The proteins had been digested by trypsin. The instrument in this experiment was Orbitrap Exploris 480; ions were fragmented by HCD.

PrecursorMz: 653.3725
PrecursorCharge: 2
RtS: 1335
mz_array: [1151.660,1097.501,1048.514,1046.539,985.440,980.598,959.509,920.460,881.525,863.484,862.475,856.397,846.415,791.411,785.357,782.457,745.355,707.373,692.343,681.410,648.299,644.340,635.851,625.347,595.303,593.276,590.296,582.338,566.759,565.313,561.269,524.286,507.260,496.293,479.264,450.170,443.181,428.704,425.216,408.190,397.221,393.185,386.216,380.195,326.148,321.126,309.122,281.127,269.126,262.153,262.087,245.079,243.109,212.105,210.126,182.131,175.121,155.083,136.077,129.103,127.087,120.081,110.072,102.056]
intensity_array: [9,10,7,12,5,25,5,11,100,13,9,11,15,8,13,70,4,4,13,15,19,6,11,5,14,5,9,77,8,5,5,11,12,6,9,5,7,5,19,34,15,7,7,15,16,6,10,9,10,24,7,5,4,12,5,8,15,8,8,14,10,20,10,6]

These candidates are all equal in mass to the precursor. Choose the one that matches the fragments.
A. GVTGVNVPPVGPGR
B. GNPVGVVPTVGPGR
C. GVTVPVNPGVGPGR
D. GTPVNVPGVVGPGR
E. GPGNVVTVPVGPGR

Candidate E. Per candidate, the matched b and y ions number 4 for A, 7 for B, 2 for C, 2 for D and 13 for E.

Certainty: almost certain, 99%
Annotated peaks:
m/z 175.121: y1
m/z 386.216: y4
m/z 582.338: y6
m/z 681.410: y7
m/z 782.457: y8
m/z 881.525: y9
m/z 980.598: y10
m/z 1151.660: y12
m/z 155.083: b2
m/z 212.105: b3
m/z 326.148: b4
m/z 425.216: b5
m/z 524.286: b6
m/z 565.313: y6-NH3
m/z 309.122: b4-NH3
m/z 408.190: b5-NH3
m/z 507.260: b6-NH3
m/z 707.373: b8-NH3
m/z 127.087: a2
m/z 397.221: a5
m/z 496.293: a6
m/z 269.126: int PGN